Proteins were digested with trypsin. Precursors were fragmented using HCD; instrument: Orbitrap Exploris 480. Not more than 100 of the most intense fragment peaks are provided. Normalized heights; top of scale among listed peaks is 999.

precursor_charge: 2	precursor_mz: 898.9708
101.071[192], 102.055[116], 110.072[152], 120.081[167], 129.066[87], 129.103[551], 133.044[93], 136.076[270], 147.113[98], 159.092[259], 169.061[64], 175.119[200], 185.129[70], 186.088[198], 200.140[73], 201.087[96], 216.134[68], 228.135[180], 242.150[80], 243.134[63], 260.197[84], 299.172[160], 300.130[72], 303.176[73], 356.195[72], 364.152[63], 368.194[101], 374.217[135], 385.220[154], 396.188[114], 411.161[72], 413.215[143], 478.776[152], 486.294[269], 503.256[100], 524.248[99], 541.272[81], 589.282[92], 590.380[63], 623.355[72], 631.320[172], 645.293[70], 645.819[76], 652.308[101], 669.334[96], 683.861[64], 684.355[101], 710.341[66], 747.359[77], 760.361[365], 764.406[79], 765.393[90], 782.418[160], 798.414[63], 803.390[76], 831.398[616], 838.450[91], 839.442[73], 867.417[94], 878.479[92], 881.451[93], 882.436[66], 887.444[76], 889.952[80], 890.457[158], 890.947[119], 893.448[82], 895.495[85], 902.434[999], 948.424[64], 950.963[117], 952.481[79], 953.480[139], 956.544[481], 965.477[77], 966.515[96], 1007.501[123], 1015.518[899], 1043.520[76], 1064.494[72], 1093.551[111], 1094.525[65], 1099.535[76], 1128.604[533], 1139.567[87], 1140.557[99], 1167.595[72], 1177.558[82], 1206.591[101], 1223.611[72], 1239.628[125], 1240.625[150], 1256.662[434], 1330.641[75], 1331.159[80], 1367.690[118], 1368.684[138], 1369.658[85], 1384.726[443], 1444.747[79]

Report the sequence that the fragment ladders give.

The precursor has m/z 898.9708 and charge 2+, which gives a neutral mass of 1795.927 Da.

Take water plus a proton (19.018) as the start and read the y series from the C-terminus:
y1 175.119: +156.101 = R
y2 303.176: +128.057 = Q
y3 374.217: +71.041 = A
y4 503.256: +129.039 = E
y5 631.320: +128.064 = Q
y6 760.361: +129.041 = E
y7 831.398: +71.037 = A
y8 902.434: +71.036 = A
y9 1015.518: +113.084 = L/I
y10 1128.604: +113.086 = L/I
y11 1256.662: +128.058 = Q
y12 1384.726: +128.064 = Q
Difference between MH+ and the last y ion: 412.21 = residues not identified by this step

b ions: N-terminus first, starting mass one proton (1.007):
b2 186.088: +185.081 = a gap, perhaps A + N, or G + Q
b(n) 300.130: +114.042 = possibly N, or G + G
b(n) 413.215: +113.085 = L/I
b(n) 541.272: +128.057 = Q
b(n) 669.334: +128.062 = Q
b(n) 782.418: +113.084 = L/I
b(n) 895.495: +113.077 = L/I

Reading, N- to C-terminus: [185.081][114.042]LQQLLAAEQEAQR (unresolved stretches are given as masses). Each L may be isoleucine.

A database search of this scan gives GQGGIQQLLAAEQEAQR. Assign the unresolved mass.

185.081 = GQ (calculated 185.080)
114.042 = GG (calculated 114.043)
Whole peptide: calculated 1795.918 Da, measured 1795.927.

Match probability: 99%
Peaks accounted for: 902.434 y8, 1015.518 y9, 831.398 y7, 1128.604 y10, 1384.726 y12, 1256.662 y11, 760.361 y6, 175.119 y1, 186.088 b2, 101.071 imm Q, 228.135 int(GGI), 631.320 y5, 782.418 b8, 299.172 int(GIQ), 890.457 p-NH3++, 385.220 a5, 1240.625 y11-NH3 M+1, 413.215 b5, 1368.684 y12-NH3 M+1, 374.217 y3, 1239.628 y11-NH3, 1367.690 y12-NH3, 102.055 imm E, 396.188 b5-NH3, 684.355 y12-NH3++, 652.308 b7-NH3, 503.256 y4, 524.248 b6-NH3, 669.334 b7, 201.087 int(AE), 878.479 b9-NH3, 765.393 b8-NH3, 895.495 b9, 541.272 b6, 242.150 int(IQ), 764.406 b8-H2O, 303.176 y2, 356.195 int(QGGI), 300.130 b4, 185.129 int(LA), 169.061 b2-NH3, 683.861 y12-H2O++